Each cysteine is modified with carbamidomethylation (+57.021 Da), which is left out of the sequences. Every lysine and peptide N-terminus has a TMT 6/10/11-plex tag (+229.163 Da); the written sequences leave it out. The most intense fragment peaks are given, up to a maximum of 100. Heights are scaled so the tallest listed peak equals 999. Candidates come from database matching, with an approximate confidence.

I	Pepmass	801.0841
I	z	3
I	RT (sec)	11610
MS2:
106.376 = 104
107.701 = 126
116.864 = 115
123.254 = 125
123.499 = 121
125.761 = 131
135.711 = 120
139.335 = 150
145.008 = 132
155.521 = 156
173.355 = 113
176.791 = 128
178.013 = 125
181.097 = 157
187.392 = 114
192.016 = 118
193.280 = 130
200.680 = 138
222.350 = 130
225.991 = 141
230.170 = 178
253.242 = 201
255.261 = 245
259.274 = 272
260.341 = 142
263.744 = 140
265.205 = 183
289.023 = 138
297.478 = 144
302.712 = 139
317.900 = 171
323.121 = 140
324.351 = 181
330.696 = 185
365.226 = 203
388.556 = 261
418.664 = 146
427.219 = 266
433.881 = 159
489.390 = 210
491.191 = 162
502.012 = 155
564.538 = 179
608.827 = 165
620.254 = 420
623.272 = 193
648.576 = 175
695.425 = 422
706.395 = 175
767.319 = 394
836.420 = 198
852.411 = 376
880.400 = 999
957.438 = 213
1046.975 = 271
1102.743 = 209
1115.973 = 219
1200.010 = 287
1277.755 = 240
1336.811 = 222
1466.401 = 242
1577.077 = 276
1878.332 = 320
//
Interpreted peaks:
- y4, 695.425
- b3 +DDC, 620.254
- b4 +F, 767.319
- b5 +I, 880.400
- a5, 852.411
- cleaved tag, 230.170
Putative IDs:
1) DDCFIPTIDASELGYVK [90%]
Modifications: only the fixed ones | Molecular formula: C102[13C]8H171N21[15N]2O34S | Backbone bonds with an ion: 4 of 16 | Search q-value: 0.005 | Organism: Mytilus galloprovincialis | Stretches of unproven order: D1-C3, P6-L13, G14-K17

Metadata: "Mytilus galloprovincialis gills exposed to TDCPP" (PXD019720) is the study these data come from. The sample was obtained from Mytilus galloprovincialis. Protein cleavage by trypsin. Instrument = LTQ Orbitrap Elite.